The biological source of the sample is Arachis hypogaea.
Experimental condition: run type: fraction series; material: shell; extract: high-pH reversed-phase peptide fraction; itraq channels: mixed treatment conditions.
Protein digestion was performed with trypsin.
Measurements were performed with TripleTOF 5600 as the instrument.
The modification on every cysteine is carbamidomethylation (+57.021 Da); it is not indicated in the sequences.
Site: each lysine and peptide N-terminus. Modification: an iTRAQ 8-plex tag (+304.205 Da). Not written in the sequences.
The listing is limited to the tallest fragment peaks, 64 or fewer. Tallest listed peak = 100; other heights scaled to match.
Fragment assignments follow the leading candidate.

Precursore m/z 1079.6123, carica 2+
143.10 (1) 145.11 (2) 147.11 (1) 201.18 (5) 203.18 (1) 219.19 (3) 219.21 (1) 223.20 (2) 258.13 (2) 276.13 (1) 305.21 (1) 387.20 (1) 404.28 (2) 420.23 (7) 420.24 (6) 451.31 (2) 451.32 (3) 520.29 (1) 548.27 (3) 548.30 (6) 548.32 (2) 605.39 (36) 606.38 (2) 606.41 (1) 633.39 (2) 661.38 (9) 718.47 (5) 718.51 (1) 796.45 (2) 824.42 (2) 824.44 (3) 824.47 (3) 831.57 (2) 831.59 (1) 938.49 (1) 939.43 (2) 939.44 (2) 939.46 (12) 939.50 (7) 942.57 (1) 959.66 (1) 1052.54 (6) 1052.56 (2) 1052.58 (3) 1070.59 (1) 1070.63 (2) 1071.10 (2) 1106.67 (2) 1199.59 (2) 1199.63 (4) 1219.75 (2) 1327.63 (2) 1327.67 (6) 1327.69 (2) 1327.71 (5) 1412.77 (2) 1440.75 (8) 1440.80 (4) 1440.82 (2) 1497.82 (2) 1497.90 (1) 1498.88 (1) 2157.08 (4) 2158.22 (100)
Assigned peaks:
- 305.21: cleaved tag
- 420.24: b1
- 451.32: y1
- 520.29: a2
- 548.30: b2
- 605.39: y3
- 633.39: a3
- 661.38: b3
- 718.47: y4
- 796.45: a4
- 824.44: b4
- 831.57: y5
- 939.46: b5
- 942.57: y6-NH3
- 959.66: y6
- 1052.56: b6
- 1070.63: p-H2O 2+
- 1071.10: p-NH3 2+
- 1106.67: y7
- 1199.63: b7
- 1219.75: y8
- 1327.69: b8
- 1412.77: a9
- 1440.75: b9
- 1497.90: y10
- 1498.88: y10 isotope
- 2158.22: p
Interpretation: DQIYDIFQLLPGK [0.99]
Modifications: only the fixed ones; Chemical formula: C87[13C]14H160N22[15N]2O27; Precursor mass error: -9.0 ppm; Bond coverage: 11 of 12; Observed mass: 2157.210 Da; Residues the ladder does not order: P11-G12